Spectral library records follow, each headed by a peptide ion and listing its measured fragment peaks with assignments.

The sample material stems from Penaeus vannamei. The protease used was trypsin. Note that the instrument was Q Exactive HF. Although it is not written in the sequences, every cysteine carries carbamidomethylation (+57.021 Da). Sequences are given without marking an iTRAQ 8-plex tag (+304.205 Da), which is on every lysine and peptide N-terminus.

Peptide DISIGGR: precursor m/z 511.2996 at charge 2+
110.072 -- 4 / 112.087 -- 8 imm R-NH3 / 129.113 -- 3 imm R / 136.075 -- 5
141.093 -- 4 / 143.101 -- 9 / 143.111 -- 4 / 144.908 -- 2
145.098 -- 11 / 145.110 -- 6 / 147.109 -- 4 / 157.108 -- 3 y1-H2O
158.093 -- 23 y1-NH3 / 161.110 -- 3 / 163.110 -- 8 / 175.119 -- 33 y1
180.267 -- 2 / 183.052 -- 2 / 188.148 -- 3 / 201.123 -- 2 internal IS
201.181 -- 34 / 203.183 -- 4 / 215.114 -- 6 y2-NH3 / 217.157 -- 2
219.192 -- 18 / 221.194 -- 3 / 229.130 -- 2 / 272.135 -- 25 y3-NH3
272.412 -- 2 / 287.143 -- 2 / 289.160 -- 9 y3 / 296.198 -- 3
298.138 -- 4 / 305.208 -- 6 / 322.237 -- 3 / 323.219 -- 2
362.232 -- 3 / 384.155 -- 3 / 385.217 -- 8 y4-NH3 / 402.245 -- 9 y4
404.274 -- 5 / 419.236 -- 5 / 420.237 -- 80 b1 / 431.236 -- 9
442.248 -- 2 / 451.315 -- 8 / 461.302 -- 4 / 472.247 -- 4 y5-NH3
489.275 -- 23 y5 / 496.296 -- 3 / 502.293 -- 12 prec-H2O++ / 532.338 -- 3
533.320 -- 12 b2 / 567.328 -- 3 / 580.350 -- 3 / 584.352 -- 5 y6-H2O
585.342 -- 3 / 602.359 -- 100 y6 / 608.329 -- 3 / 612.347 -- 2
620.353 -- 23 b3 / 621.661 -- 2 / 681.389 -- 10 / 682.371 -- 5
699.380 -- 3 / 700.363 -- 4 / 715.411 -- 15 / 717.388 -- 94
719.388 -- 5 / 733.432 -- 7 b4 / 790.458 -- 8 b5 / 803.409 -- 18
847.479 -- 7 b6 / 848.468 -- 3 / 859.487 -- 9 / 861.481 -- 14
865.487 -- 4 / 877.494 -- 33 / 879.491 -- 67
Reliability: 0.99